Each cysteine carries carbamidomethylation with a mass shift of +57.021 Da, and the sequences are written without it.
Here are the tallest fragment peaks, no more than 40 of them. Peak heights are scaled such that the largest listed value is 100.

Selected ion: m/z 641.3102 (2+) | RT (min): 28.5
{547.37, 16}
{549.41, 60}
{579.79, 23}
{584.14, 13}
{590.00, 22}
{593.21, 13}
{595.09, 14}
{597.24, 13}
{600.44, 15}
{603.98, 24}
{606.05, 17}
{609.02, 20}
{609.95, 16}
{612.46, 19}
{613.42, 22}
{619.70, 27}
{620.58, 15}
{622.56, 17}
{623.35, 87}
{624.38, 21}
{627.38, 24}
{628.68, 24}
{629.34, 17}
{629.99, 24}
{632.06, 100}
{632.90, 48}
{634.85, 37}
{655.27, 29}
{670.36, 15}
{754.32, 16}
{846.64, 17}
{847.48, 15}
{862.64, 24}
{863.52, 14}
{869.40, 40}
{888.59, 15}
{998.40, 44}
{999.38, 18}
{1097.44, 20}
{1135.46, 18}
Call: ALVEDVCQGYK - high
Formula: C55H88N14O19S; Calculated monoisotopic mass: 1280.6071 Da; Mass error: -1.0 ppm; Share of listed intensity explained: 36%; Bond coverage: 6 of 10; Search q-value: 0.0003; Neutral mass: 1280.606 Da; Termini: one end was not made by the enzyme
Peak annotations:
{547.37, 16} [?]
{549.41, 60} [y9^2+]
{579.79, 23} [?]
{584.14, 13} [?]
{590.00, 22} [?]
{593.21, 13} [?]
{595.09, 14} [?]
{597.24, 13} [?]
{600.44, 15} [?]
{603.98, 24} [?]
{606.05, 17} [?]
{609.02, 20} [?]
{609.95, 16} [?]
{612.46, 19} [?]
{613.42, 22} [?]
{619.70, 27} [?]
{620.58, 15} [?]
{622.56, 17} [?]
{623.35, 87} [?]
{624.38, 21} [?]
{627.38, 24} [b6]
{628.68, 24} [?]
{629.34, 17} [?]
{629.99, 24} [?]
{632.06, 100} [p-H2O^2+]
{632.90, 48} [?]
{634.85, 37} [?]
{655.27, 29} [y5]
{670.36, 15} [?]
{754.32, 16} [y6]
{846.64, 17} [?]
{847.48, 15} [?]
{862.64, 24} [?]
{863.52, 14} [?]
{869.40, 40} [y7]
{888.59, 15} [?]
{998.40, 44} [y8]
{999.38, 18} [y8 iso1]
{1097.44, 20} [y9]
{1135.46, 18} [b10]

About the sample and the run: Experimental condition: run type: standard; material: synthetic tryptic peptide pool. MS2 spectra: CID, acquired on Orbitrap Fusion ETD. Fragment tolerance: 0.5 m/z. The peptides are synthetic standards.